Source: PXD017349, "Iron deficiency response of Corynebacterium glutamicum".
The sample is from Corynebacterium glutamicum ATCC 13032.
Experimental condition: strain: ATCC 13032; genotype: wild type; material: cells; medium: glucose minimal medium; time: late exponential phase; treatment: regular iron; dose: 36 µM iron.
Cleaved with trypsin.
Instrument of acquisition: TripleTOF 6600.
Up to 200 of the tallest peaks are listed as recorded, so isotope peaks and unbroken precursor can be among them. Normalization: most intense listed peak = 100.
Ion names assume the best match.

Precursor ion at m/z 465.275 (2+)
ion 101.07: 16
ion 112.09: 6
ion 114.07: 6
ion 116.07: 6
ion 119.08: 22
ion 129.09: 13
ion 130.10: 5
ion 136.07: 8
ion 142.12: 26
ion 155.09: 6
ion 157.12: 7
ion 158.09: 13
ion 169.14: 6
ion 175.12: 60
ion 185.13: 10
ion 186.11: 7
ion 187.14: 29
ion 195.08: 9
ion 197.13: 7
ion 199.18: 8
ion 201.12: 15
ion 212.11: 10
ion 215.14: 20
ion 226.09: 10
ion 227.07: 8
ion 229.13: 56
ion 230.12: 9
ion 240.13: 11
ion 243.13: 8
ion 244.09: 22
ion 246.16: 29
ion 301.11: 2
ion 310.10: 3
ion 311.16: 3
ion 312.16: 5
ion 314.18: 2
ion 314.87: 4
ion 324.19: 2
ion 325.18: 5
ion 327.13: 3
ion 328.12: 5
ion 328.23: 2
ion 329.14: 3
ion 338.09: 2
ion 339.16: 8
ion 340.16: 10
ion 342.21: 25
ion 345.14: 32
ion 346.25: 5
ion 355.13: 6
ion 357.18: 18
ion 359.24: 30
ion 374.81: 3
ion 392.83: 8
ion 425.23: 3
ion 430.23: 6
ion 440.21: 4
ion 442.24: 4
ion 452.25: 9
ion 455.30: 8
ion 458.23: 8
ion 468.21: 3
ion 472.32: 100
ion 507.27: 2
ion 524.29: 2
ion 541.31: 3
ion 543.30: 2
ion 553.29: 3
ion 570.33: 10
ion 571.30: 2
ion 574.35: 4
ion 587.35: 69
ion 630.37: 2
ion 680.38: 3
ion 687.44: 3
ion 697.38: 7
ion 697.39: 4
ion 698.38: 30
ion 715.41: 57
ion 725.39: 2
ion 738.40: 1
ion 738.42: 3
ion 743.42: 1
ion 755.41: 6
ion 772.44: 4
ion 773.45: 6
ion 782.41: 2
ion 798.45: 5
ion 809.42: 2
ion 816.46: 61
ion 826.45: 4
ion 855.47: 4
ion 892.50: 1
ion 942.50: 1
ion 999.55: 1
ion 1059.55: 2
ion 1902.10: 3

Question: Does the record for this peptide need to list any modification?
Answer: None to report.

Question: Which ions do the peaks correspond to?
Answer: imm. Q 101.07, imm. R-17 112.09, y1-17 158.09, y1 175.12, a2 187.14, b2-18 197.13, b2 215.14, y2-17 229.13, TQ internal 230.12, QD internal 244.09, y2 246.16, b3-18 325.18, TQD-18 internal 327.13, y3-17 342.21, TQD internal 345.14, QDL internal 357.18, y3 359.24, b4-18 440.21, y4-17 455.30, b4 458.23, y4 472.32, b5-18 553.29, y5-17 570.33, y5 587.35, y6-18 697.39, y6-17 698.38, y6 715.41, b7-17 738.40, y7-18 798.45, y7 816.46

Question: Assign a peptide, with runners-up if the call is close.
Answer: ITQDLLAR (99%)